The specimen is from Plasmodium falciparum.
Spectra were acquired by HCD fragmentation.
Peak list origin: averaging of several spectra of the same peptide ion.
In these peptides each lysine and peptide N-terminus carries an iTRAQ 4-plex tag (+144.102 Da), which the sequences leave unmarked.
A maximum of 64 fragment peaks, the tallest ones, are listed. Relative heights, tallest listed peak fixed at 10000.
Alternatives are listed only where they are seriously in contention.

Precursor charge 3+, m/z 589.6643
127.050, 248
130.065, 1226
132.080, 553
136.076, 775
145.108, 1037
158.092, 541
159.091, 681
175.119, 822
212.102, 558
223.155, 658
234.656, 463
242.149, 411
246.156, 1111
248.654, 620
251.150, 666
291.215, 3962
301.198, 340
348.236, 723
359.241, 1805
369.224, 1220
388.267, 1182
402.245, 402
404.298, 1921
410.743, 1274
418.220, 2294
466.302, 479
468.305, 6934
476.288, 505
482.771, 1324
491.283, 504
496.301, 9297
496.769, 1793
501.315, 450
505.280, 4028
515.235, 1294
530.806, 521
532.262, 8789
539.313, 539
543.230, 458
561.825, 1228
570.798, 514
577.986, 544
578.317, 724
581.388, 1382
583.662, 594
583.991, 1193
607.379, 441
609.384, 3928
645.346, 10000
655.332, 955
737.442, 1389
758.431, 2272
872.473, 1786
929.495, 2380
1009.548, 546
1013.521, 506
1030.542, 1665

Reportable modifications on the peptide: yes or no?
None.

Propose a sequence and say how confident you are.
TLHLQTGNLLNWGR - 99%

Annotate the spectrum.
y1 +R: 175.12
y3 +WG: 418.22
y4 +N: 532.26
y5 +L: 645.35
y6 +L: 758.43
y7 +N: 872.47
y8 +G: 929.50
y9 +T: 1030.54
b1 +T: 246.16
b2 +L: 359.24
b3 +H: 496.30
b3++: 248.65
b4 +L: 609.38
b5 +Q: 737.44
b5++: 369.22
b8 +TGN: 1009.55
b8++: 505.28
b9++ +L: 561.83
y1-NH3: 158.09
y4-NH3: 515.24
y9-NH3: 1013.52
y10-H2O++: 570.80
b6-H2O++: 410.74
b8-NH3++: 496.77
a3: 468.31
a4: 581.39
precursor-H2O+++: 583.66
precursor-NH3+++: 583.99
int LH-CO: 223.16
int LQ: 242.15
int LH: 251.15
immonium W: 159.09
cleaved tag: 145.11